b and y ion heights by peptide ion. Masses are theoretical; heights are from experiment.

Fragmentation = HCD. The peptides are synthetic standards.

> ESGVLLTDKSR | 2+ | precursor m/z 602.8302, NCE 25
274.1034 21 b3
373.1718 29 b4
390.2459 21 y3
416.7480 21 y7 2+
466.2822 7 y8 2+
486.2558 21 b5
494.7929 36 y9 2+
505.2729 14 y4
538.3090 29 y10 2+
599.3399 7 b6
606.3206 79 y5
719.4046 79 y6
832.4887 100 y7
988.5786 14 y9

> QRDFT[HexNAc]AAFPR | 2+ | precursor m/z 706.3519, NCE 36
175.1190 91 y1
272.1717 100 y2
285.1670 58 b2
400.1939 71 b3
419.2401 27 y3
490.2773 21 y4
561.3143 24 y5
1012.5098 71 y7
1127.5367 82 y8
1140.5320 19 b8

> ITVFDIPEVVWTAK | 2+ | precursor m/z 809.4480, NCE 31
147.1128 2 y1
215.1390 17 b2
218.1499 3 y2
314.2074 4 b3
319.1976 7 y3
461.2758 2 b4
465.2582 5 y8 2+
505.2769 21 y4
576.3028 13 b5
579.3137 1 y10 2+
604.3453 9 y5
689.3868 2 b6
703.4138 5 y6
832.4564 2 y7
929.5091 100 y8
1042.5931 13 y9
1157.6201 19 y10
1304.6885 22 y11
1403.7570 7 y12

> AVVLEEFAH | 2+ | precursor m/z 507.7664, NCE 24
156.0768 16 y1
171.1128 100 b2
227.1139 8 y2
270.1812 56 b3
373.1794 3 y6 2+
374.1823 7 y3
383.2653 5 b4
422.7136 9 y7 2+
503.2249 14 y4
632.2675 43 y5
745.3515 38 y6
788.4189 3 b7
844.4199 25 y7

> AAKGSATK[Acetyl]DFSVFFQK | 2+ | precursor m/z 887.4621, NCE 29
147.1128 21 y1
275.1714 38 y2
328.1979 12 b4
415.2299 9 b5
422.2398 39 y3
486.2671 24 b6
569.3082 72 y4
668.3766 13 y5
755.4086 33 y6
757.4203 23 b8
816.4250 100 y14 2+
851.9436 26 y15 2+
872.4472 14 b9
902.4771 30 y7
1017.5040 48 y8
1106.5476 8 b11
1187.6095 42 y9
1205.6161 25 b12
1288.6572 42 y10
1352.6844 27 b13
1359.6943 23 y11
1446.7263 13 y12
1503.7478 62 y13

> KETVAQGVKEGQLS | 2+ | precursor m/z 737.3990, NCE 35
106.0499 13 y1
219.1339 48 y2
258.1448 100 b2
347.1925 3 y3
359.1925 45 b3
458.2609 48 b4
529.2980 39 b5
533.2566 6 y5
535.7957 10 b10 2+
558.3064 6 y11 2+
564.3064 10 b11 2+
628.3357 19 b12 2+
657.3566 29 b6
661.3515 94 y6
684.8777 13 b13 2+
714.3781 23 b7
760.4199 13 y7
813.4465 64 b8
817.4414 61 y8
941.5414 10 b9
945.5000 13 y9
1016.5371 52 y10
1115.6055 13 y11
1127.6055 6 b11
1216.6532 19 y12
1255.6641 6 b12
1345.6958 6 y13

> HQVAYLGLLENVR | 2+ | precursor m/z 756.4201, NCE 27
175.1190 6 y1
266.1248 89 b2
365.1932 25 b3
388.2303 7 y3
436.2303 18 b4
517.2729 6 y4
599.2936 16 b5
630.3569 12 y5
687.8906 9 y12 2+
712.3777 19 b6
743.4410 10 y6
800.4625 44 y7
882.4832 6 b8
913.5466 27 y8
995.5673 4 b9
1076.6099 33 y9
1147.6470 65 y10
1246.7155 100 y11
1374.7739 26 y12

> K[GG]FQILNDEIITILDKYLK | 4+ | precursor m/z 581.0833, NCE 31
147.1128 8 y1
259.6397 4 b3 2+
260.1969 5 y2
316.1818 2 b4 2+
372.7238 3 b5 2+
390.2136 18 b2
423.2602 3 y3
487.2587 3 b7 2+
497.3026 13 y8 2+
518.2722 61 b3
551.3552 9 y4
553.8446 27 y9 2+
610.3867 25 y10 2+
631.3562 100 b4
666.3821 12 y5
674.9080 20 y11 2+
732.4214 35 y12 2+
744.4403 15 b5
771.9299 4 b12 2+
779.4662 23 y6
789.4429 83 y13 2+
845.9849 23 y14 2+
892.5502 16 y7
902.5270 8 y15 2+
993.5979 46 y8
1102.5527 4 b8
1106.6820 28 y9
1219.7660 6 y10

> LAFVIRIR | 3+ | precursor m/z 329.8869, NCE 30
175.1190 20 y1
185.1284 4 b2
279.1977 4 y4 2+
288.2030 5 y2
328.7319 13 y5 2+
402.2661 68 y6 2+
437.7847 100 y7 2+
444.3041 3 y3
557.3882 8 y4
656.4566 6 y5

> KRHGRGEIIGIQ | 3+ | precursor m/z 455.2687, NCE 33
147.0764 60 y1
260.1605 3 y2
285.2033 1 b2
411.2281 9 b7 2+
467.7701 8 b8 2+
524.3121 6 b9 2+
552.8229 100 b10 2+
609.3649 28 b11 2+

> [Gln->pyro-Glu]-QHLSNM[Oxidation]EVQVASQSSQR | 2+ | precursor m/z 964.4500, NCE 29
175.1190 14 y1
249.0982 61 b2
303.1775 5 y2
362.1823 46 b3
390.2096 11 y3
449.2143 20 b4
477.2416 36 y4
563.2573 24 b5
605.3002 13 y5
692.3322 50 y6
710.2927 20 b6
763.3693 100 y7
839.3352 34 b7
862.4377 49 y8
938.4036 44 b8
990.4963 83 y9
1066.4623 29 b9
1089.5647 39 y10
1165.5306 26 b10
1218.6073 26 y11
1236.5677 11 b11
1365.6427 11 y12
1451.6583 6 b13
1479.6857 13 y13
1566.7177 20 y14

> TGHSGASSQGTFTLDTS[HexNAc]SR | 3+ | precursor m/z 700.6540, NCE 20
262.1510 7 y2
383.1674 9 b4
486.2125 41 b11 2+
511.2259 13 b6
552.2624 10 y3
559.7467 40 b12 2+
598.2579 11 b7
610.2706 89 b13 2+
653.3101 41 y4
666.8126 47 b14 2+
724.3260 38 b15 2+
768.3370 100 y5
774.8499 29 b16 2+
813.3486 26 b9
881.4211 35 y6
971.4177 33 b11
982.4688 51 y7

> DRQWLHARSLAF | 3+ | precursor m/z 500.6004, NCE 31
166.0863 94 y1
237.1234 14 y2
272.1353 8 b2
293.6403 9 b4 2+
400.1939 18 b3
401.2219 40 y7 2+
418.7117 14 b6 2+
457.7640 5 y8 2+
532.2808 5 b8 2+
575.7969 19 b9 2+
586.2732 44 b4
593.3406 9 y5
614.8329 7 y10 2+
632.3389 70 b10 2+
664.3777 61 y6
667.8574 100 b11 2+
699.3573 55 b5
801.4366 63 y7